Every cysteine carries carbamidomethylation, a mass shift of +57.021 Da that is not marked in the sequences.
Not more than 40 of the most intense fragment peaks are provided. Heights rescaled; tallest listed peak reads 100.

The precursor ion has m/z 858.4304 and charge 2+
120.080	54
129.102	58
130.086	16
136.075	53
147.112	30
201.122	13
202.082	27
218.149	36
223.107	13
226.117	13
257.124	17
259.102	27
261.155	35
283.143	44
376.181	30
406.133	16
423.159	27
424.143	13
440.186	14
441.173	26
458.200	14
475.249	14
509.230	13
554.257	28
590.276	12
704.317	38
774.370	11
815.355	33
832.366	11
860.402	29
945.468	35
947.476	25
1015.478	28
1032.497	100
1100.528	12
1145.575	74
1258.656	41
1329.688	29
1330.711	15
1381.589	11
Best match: SNGQALISLQNDVDNK
How sure: 0.99
PTMs: none; Calculated monoisotopic mass: 1714.8486 Da; Precursor mass error: -1.4 ppm; Cleavages seen: 13 of 15; Protein's organism: Mytilus edulis; Observed mass: 1714.846 Da; Order not shown by the fragments: S1-N2, L9-Q10
Fragment ions: {"129.102": "y1-H2O+", "130.086": "y1-NH3+", "147.112": "y1+", "201.122": "int IS", "202.082": "b2+", "257.124": "int GQA", "259.102": "b3+", "261.155": "y2+", "376.181": "y3+", "440.186": "b5-H2O+", "441.173": "b5-NH3+", "458.200": "b5+", "475.249": "y4+", "554.257": "b6-NH3+", "590.276": "y5+", "704.317": "y6+", "815.355": "y7-NH3+", "945.468": "y8+", "1032.497": "y9+", "1145.575": "y10+", "1258.656": "y11+", "1329.688": "y12+"}

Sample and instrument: Sampled organism(s): Mytilus edulis. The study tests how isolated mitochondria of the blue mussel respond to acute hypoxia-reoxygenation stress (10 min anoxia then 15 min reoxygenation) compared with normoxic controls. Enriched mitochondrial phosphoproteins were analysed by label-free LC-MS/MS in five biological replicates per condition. Conditions of this sample: material: digestive gland mitochondria; extract: phosphoprotein enrichment; treatment: normoxic control. The digest was prepared with trypsin. The measurements were made on Q Exactive.